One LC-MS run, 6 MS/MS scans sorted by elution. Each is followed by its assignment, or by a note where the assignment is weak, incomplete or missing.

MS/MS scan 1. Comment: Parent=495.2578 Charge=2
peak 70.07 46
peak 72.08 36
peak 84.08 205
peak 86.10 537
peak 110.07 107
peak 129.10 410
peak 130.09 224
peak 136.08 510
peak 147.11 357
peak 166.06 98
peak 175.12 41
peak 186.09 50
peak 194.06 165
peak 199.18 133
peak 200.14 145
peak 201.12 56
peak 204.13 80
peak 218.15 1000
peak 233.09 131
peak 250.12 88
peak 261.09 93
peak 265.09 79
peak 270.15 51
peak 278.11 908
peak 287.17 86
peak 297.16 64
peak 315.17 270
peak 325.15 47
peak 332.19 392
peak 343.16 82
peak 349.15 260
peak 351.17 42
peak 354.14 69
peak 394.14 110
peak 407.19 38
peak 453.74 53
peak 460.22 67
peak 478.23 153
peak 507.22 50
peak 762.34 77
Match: ILSEHFDK selected as M+1 25%
Neutral mass: 988.501 Da (M+1 peak)
What each peak is: 147.11 -> y1+, 762.34 -> y6+, 129.10 -> y1-H2O+, 130.09 -> y1-NH3+, 199.18 -> a2+, 84.08 -> imm. K-NH3, 86.10 -> imm. L/I, 110.07 -> imm. H

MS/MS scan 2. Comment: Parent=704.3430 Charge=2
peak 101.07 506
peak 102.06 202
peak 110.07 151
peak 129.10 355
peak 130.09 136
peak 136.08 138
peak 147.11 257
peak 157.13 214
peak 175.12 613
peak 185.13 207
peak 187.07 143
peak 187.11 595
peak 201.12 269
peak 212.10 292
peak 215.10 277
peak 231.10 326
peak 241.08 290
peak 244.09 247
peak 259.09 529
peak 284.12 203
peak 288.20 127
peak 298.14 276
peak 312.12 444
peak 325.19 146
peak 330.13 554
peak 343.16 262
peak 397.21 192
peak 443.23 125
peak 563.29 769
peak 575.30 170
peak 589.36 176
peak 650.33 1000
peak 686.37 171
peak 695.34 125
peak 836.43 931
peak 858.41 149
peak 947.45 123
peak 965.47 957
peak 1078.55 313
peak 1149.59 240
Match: EEALEK[Carboxymethyl]SPYQR 75%
Neutral mass: 1406.671 Da
What each peak is: 175.12 -> y1+, 563.29 -> y4+, 650.33 -> y5+, 836.43 -> y6+, 965.47 -> y7+, 1078.55 -> y8+, 1149.59 -> y9+, 575.30 -> y9++, 259.09 -> b2+, 330.13 -> b3+, 241.08 -> b2-H2O+, 312.12 -> b3-H2O+, 102.06 -> a1+, 231.10 -> a2+, 695.34 -> precursor-H2O++, 157.13 -> int. AL-CO, 185.13 -> int. AL, 101.07 -> imm. Q, 136.08 -> imm. Y

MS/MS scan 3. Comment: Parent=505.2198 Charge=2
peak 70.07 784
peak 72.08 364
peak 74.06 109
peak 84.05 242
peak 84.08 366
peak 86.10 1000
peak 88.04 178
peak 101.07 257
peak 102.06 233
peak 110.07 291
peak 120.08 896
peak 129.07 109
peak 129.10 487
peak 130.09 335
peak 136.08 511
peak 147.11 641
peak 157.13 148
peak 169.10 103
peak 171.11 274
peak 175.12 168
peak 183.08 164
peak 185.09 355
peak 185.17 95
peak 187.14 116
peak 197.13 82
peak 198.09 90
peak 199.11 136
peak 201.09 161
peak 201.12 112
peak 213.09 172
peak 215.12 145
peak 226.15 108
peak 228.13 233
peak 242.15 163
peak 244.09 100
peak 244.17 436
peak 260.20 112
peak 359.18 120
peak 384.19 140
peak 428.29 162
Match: no confident match
Neutral mass: 1008.425 Da

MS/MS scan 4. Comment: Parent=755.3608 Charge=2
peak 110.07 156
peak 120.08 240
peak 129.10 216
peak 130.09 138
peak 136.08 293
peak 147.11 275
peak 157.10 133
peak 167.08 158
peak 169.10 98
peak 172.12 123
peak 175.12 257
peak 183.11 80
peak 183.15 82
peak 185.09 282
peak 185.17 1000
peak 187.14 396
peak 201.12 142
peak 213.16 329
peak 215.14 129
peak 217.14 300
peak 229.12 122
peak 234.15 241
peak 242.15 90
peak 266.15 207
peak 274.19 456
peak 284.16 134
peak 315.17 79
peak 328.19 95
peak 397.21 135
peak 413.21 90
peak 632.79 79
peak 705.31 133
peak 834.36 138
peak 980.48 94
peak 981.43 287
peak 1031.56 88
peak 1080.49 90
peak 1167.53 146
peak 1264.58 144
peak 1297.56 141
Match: MLPSVFENSDDVR selected as M+1 99%
Explained intensity: 33%
Species: Caenorhabditis elegans
Neutral mass: 1508.707 Da (M+1 peak)
What each peak is: 175.12 -> y1+, 274.19 -> y2+, 705.31 -> y6+, 834.36 -> y7+, 981.43 -> y8+, 1080.49 -> y9+, 1167.53 -> y10+, 1264.58 -> y11+, 632.79 -> y11++, 217.14 -> a2+, 266.15 -> int. PSV-H2O, 284.16 -> int. PSV, 120.08 -> imm. F

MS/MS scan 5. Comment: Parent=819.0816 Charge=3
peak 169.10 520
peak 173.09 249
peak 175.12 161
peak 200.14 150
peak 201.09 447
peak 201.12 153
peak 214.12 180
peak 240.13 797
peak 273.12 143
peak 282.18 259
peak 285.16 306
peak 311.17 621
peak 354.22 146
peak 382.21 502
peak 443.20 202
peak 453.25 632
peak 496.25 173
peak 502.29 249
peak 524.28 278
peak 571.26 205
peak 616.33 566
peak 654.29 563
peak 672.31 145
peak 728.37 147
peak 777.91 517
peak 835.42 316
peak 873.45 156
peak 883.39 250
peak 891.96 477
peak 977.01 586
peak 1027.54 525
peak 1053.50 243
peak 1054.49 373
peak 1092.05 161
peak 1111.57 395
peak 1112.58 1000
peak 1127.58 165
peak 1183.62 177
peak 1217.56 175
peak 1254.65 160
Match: EAAETGLLDVQTGEIVNPDNGRR selected as M+1 90%
Explained intensity: 34%
Neutral mass: 2454.223 Da (M+1 peak)
What each peak is: 175.12 -> y1+, 502.29 -> y4+, 728.37 -> y13++, 777.91 -> y14++, 835.42 -> y15++, 891.96 -> y16++, 977.01 -> y18++, 1027.54 -> y19++, 1092.05 -> y20++, 1127.58 -> y21++, 201.09 -> b2+, 173.09 -> a2+, 311.17 -> int. VNP

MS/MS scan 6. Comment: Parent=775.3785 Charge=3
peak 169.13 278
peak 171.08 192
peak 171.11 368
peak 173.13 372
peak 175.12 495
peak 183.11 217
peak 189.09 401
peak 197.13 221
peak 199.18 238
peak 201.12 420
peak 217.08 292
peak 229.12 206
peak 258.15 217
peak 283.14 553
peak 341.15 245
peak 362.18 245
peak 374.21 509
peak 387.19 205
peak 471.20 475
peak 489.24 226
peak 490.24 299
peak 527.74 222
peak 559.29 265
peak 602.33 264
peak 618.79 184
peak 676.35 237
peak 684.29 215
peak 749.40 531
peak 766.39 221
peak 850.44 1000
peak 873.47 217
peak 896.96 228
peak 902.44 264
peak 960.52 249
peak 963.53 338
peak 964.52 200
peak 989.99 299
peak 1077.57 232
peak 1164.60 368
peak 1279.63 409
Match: SEQGESYEALRAELDAAVQEK selected as M+1 60%
Neutral mass: 2323.114 Da (M+1 peak)
What each peak is: 873.47 -> y8+, 896.96 -> y16++, 989.99 -> y18++, 217.08 -> b2+, 258.15 -> y2-H2O+, 387.19 -> y3-NH3+, 189.09 -> a2+

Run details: Species in the dataset: Caenorhabditis elegans and Homo sapiens. The proteins had been digested by trypsin. How were the spectra acquired? On Q Exactive HF, using HCD.